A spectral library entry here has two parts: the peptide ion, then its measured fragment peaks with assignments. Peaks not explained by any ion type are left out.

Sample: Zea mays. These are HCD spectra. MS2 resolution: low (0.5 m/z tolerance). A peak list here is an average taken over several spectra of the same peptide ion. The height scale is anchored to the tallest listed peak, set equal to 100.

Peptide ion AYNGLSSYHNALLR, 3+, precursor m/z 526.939
158.16 3 [y1-NH3]
175.21 19 [y1]
207.18 100 [a2]
235.19 16 [b2]
288.24 8 [y2]
401.37 8 [y3]
406.24 5 [b4]
443.99 12 [y7++]
472.45 15 [y4]
473.36 4 [y4 13C]
478.46 3 [y8-H2O++]
530.86 37 [y9++]
569.42 6 [y5-NH3]
586.48 47 [y5]
616.15 35 [y11++]
673.17 33 [y12++]
706.50 3 [y6-NH3]
723.54 55 [y6]
724.53 18 [y6 13C]
886.58 27 [y7]
887.59 11 [y7 13C]
973.62 29 [y8]
974.61 14 [y8 13C]
1043.62 5 [y9-NH3]
1060.65 63 [y9]
1061.62 28 [y9 13C]
1173.72 2 [y10]
1174.69 2 [y10 13C]
1230.73 2 [y11]
Conf.: 99%

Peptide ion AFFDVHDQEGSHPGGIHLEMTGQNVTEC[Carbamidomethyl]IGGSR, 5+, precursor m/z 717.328
175.14 11 [y1]
191.16 28 [a2]
219.15 17 [b2]
319.26 10 [y3]
376.30 60 [y4]
377.28 11 [y4 13C]
481.30 11 [b4]
489.38 32 [y5]
649.40 53 [y6]
650.48 18 [y6 13C]
686.16 14 [b12++ or b19-H2O+++]
692.20 36 [b19+++]
736.01 20 [b20+++]
778.49 46 [y7]
779.48 18 [y7 13C]
831.37 36 [b23+++]
879.50 100 [y8]
880.46 45 [y8 13C]
916.77 20 [b17++]
1037.85 17 [b19++]
1144.72 9 [b21-H2O++]
1246.31 8 [b23++]
Conf.: 99%